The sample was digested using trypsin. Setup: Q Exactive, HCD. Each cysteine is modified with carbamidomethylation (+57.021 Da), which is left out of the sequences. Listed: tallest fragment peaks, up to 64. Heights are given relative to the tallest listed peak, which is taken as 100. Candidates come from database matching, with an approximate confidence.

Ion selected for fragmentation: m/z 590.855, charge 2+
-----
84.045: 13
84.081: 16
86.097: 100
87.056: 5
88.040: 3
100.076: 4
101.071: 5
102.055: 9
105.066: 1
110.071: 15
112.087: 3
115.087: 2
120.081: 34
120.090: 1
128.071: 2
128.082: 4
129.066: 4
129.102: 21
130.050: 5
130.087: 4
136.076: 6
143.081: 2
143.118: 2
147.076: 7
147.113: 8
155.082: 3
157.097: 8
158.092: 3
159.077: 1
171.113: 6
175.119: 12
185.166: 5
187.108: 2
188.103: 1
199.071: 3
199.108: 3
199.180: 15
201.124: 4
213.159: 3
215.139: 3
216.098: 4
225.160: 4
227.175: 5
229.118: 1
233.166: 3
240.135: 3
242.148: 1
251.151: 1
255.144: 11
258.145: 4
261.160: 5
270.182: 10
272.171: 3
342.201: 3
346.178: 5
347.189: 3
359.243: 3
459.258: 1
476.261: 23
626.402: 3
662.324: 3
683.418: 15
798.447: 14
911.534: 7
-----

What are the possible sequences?
GVLLDGPGIALR - 99%

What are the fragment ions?
* 86.097 = immonium L/I
* 88.040 = immonium D
* 112.087 = immonium R-NH3
* 129.102 = a2+
* 143.118 = internal GI-CO
* 155.082 = internal GP
* 157.097 = b2+
* 158.092 = y1-NH3+
* 171.113 = internal GI
* 175.119 = y1+
* 185.166 = internal VL-CO
* 199.180 = internal LL-CO
* 201.124 = internal LD-CO
* 213.159 = internal VL
* 227.175 = internal LL
* 229.118 = internal LD
* 242.148 = internal GIA
* 270.182 = b3+
* 342.201 = internal LLD
* 359.243 = y3+
* 626.402 = y6+
* 683.418 = y7+
* 798.447 = y8+
* 911.534 = y9+

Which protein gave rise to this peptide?
Sideroflexin 4 (SFXN4, A0A674HAC5), residues 18 to 29.

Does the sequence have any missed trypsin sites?
None present.

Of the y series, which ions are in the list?
y1, y3, y6, y7, y8 and y9.